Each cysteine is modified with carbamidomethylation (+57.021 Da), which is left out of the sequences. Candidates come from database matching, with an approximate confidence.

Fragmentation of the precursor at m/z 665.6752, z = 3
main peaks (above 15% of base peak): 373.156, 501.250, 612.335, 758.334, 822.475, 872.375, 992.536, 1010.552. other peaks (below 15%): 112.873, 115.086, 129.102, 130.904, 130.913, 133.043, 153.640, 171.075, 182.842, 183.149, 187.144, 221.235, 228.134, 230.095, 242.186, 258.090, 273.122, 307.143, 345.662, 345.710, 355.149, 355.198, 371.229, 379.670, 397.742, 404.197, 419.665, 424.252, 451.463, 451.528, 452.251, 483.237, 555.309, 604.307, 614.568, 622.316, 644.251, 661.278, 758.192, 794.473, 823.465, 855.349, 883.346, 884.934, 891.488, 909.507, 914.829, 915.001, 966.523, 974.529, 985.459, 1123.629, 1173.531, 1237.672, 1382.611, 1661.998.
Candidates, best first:
#1 KLEPSGPISTINPCPPCK 0.99
Modifications: only the fixed ones
Error: +3.6 ppm
Intensity explained: 73%
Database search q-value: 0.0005
Precursor neutral mass: 1994.004 Da
Order taken from the database: K1-L2, P4-S5, C17-K18
Ions assigned:
m/z 307.143: y2
m/z 404.197: y3
m/z 501.250: y4
m/z 661.278: y5
m/z 758.334: y6
m/z 379.670: y6++
m/z 872.375: y7
m/z 985.459: y8
m/z 1173.531: y10
m/z 242.186: b2
m/z 371.229: b3
m/z 555.309: b5
m/z 612.335: b6
m/z 355.198: b7++
m/z 822.475: b8
m/z 909.507: b9
m/z 1010.552: b10
m/z 1123.629: b11
m/z 1237.672: b12
m/z 129.102: y1-H2O
m/z 483.237: y4-H2O
m/z 644.251: y5-NH3
m/z 855.349: y7-NH3
m/z 891.488: b9-H2O
m/z 992.536: b10-H2O
m/z 794.473: a8
m/z 228.134: internal-IN
m/z 230.095: internal-PC-CO
m/z 258.090: internal-PC
m/z 452.251: internal-PSGPI
m/z 133.043: imm(C(cam))

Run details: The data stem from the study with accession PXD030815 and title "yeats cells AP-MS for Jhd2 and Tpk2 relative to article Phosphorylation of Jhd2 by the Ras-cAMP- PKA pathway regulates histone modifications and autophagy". The sample is from Saccharomyces cerevisiae. The study asks how glucose availability, via the Ras-cAMP-PKA pathway, regulates histone H3K4 trimethylation through phosphorylation of the demethylase Jhd2 by the PKA subunit Tpk2. Affinity purification-mass spectrometry of tagged Jhd2 and Tpk2 from yeast was used to find interacting proteins and to map Jhd2 phosphorylation sites (S321, S340). Conditions of this sample: material: affinity-purified protein complexes from cell lysate; medium: YPD rich medium; time: grown to OD600 1.0; extract: anti-FLAG or IgG bead affinity purification, on-bead trypsin digest. Digestion of the proteins employed trypsin. Tandem mass spectra were obtained on Q Exactive HF by means of HCD fragmentation.